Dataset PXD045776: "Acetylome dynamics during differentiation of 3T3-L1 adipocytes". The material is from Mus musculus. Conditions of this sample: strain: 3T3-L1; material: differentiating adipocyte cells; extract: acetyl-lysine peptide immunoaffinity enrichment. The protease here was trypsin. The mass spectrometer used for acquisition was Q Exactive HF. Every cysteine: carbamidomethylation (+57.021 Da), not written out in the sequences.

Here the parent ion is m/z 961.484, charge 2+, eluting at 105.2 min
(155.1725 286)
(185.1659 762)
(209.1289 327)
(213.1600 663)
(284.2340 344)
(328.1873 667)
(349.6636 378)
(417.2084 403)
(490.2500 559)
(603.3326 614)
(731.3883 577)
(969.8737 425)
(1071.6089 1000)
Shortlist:
- VLDSFCEGLK[+42.0106]QLDDLK (90%)
Modified residues: acetylation on K10; Molecular formula: C84H136N20O29S; Intensity explained: 69%; Backbone bonds with an ion: 6 of 15; Taxon: Bos taurus; Measured neutral mass: 1920.953 Da; Order not fixed by the main ion series: V1-L2, S4-E7, G8-K10, D13-K16
Peak assignments: a2 = 185.17, b2 = 213.16, b3 = 328.19, y4 = 490.25, y5 = 603.33, y6 = 731.39, y9 = 1071.61